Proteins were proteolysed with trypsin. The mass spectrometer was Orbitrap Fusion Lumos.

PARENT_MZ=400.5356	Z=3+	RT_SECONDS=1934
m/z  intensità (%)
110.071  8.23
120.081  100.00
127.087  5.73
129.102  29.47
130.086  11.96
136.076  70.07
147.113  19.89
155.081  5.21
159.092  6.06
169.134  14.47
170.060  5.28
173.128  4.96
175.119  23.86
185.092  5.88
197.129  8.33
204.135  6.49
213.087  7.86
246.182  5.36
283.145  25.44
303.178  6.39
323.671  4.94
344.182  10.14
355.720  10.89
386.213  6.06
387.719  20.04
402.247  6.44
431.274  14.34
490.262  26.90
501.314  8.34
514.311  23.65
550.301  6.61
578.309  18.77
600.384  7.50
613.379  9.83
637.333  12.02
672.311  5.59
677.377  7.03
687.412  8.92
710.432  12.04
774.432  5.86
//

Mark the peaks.
147.113  y_1
431.274  y_4
578.309  y_5
677.377  y_6
774.432  y_7
387.719  y_7^2
129.102  y_1-H2O
130.086  y_1-NH3
514.311  y_5-CH4SO
613.379  y_6-CH4SO
710.432  y_7-CH4SO
355.720  y_7-CH4SO^2
283.145  a_2
169.134  int PV-CO
185.092  int DP-CO
197.129  int PV
213.087  int DP
120.081  imm F
136.076  imm Y

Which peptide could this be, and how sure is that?
FYDPVM[Oxidation]GARK
Assignment confidence: 0.99
Other candidates: none

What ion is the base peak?
You are looking at imm F at m/z 120.081, which corresponds to the immonium ion of phenylalanine.